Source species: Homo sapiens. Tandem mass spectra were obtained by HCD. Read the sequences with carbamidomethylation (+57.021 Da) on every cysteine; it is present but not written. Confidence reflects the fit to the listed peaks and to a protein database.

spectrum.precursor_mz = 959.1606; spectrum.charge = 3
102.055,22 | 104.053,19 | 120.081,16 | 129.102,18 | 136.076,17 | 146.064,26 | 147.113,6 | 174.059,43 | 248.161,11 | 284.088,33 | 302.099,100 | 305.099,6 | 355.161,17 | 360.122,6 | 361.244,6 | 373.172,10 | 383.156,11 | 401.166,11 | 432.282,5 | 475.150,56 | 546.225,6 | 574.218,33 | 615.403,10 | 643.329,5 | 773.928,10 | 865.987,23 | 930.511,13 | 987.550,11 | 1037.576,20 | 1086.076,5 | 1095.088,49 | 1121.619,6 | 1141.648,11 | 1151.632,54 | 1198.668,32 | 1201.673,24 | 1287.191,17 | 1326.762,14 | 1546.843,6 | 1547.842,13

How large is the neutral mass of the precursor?
The calculation (m/z − 1.00728) × 3 returns 2874.460 Da.

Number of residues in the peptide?
26 residues long.

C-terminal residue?
It is lysine (K).

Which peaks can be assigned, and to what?
147.113: y1+, 248.161: y2+, 361.244: y3+, 432.282: y4+, 1141.648: y10+, 1198.668: y11+, 1326.762: y12+, 1546.843: y14+, 773.928: y14++, 865.987: y16++, 930.511: y17++, 1037.576: y19++, 1095.088: y20++, 1151.632: y21++, 1287.191: y24++, 174.059: b1+, 360.122: b3+, 475.150: b4+, 574.218: b5+, 129.102: y1-H2O+, 1086.076: y20-H2O++, 146.064: a1+, 546.225: a5+, 284.088: EGD-H2O internal, 302.099: EGD internal, 401.166: EGDV internal, 102.055: imm(E), 104.053: imm(M), 136.076: imm(Y)

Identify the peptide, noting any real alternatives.
(+42.01)-MEGDVLDTLEALGYKGPLLEEQALTK
Match confidence: confident, 99%
Could also be: none close

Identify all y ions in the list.
y1, y2, y3, y4, y10, y11, y12, y14, y16, y17, y19, y20, y21 and y24.

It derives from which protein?
Protein FAM98B (FAM98B, Q52LJ0), residues 12 to 37.

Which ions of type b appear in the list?
b1, b3, b4 and b5.